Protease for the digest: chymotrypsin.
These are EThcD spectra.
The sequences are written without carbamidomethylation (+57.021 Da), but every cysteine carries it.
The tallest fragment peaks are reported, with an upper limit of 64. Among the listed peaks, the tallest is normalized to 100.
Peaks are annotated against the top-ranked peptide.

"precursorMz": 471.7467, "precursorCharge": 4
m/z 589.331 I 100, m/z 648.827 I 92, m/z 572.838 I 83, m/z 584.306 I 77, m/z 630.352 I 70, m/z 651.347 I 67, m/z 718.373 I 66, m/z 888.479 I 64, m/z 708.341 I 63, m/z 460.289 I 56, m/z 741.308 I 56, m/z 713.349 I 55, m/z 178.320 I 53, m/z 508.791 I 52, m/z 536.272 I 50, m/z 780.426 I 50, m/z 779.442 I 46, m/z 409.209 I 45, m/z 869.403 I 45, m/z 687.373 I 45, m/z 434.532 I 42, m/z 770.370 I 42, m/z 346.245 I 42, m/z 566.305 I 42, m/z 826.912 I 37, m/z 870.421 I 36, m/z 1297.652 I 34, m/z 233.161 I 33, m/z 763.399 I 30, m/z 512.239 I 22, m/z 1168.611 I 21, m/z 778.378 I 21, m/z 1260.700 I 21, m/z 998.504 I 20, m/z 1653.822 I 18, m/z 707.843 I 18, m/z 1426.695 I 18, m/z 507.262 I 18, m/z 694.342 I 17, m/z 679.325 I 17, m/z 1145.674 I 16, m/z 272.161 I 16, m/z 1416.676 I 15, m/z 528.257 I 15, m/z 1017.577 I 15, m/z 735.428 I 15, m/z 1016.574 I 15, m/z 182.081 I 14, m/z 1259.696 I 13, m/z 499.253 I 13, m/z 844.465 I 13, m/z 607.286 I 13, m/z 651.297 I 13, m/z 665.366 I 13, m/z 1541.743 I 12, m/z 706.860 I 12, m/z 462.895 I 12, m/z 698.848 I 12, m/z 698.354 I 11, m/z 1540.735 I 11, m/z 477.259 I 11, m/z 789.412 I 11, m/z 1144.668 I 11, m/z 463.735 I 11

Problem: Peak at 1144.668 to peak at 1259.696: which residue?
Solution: For a gap of 115.028, the match is aspartate (D), with residue mass 115.027.

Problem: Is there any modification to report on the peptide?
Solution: None to report.

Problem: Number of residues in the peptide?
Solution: 16 residues in total.

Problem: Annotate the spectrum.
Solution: c5 at 589.331; z11 2+ at 648.827; c10 2+ at 572.838; z10 2+ at 584.306; c11 2+ at 630.352; c6 at 718.373; c8 at 888.479; c4 at 460.289; z6 at 741.308; z12 2+ at 713.349; c9 2+ at 508.791; c14 2+ at 780.426; z7 at 869.403; c12 2+ at 687.373; z13 2+ at 770.370; c3 at 346.245; c15 3+ at 566.305; z14 2+ at 826.912; z15 2+ at 870.421; z11+H at 1297.652; c2 at 233.161; b14-NH3 2+ at 763.399; z4 at 512.239; z10+H at 1168.611; y13 2+ at 778.378; z8+H at 998.504; z14+H at 1653.822; z12+H at 1426.695; y8 2+ at 507.262; c10 isotope at 1145.674; y4 at 528.257; c9 isotope at 1017.577; c9 at 1016.574; c11 at 1259.696; z8 2+ at 499.253; z13+H isotope at 1541.743; z13+H at 1540.735; c7 at 789.412; c10 at 1144.668

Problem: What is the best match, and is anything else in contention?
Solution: KSLNEEAVKKDNSVHW
Confidence: 99%
Runners-up: -

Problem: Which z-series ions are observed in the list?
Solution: z4, z6, z7, z8, z10, z11, z12, z13, z14 and z15.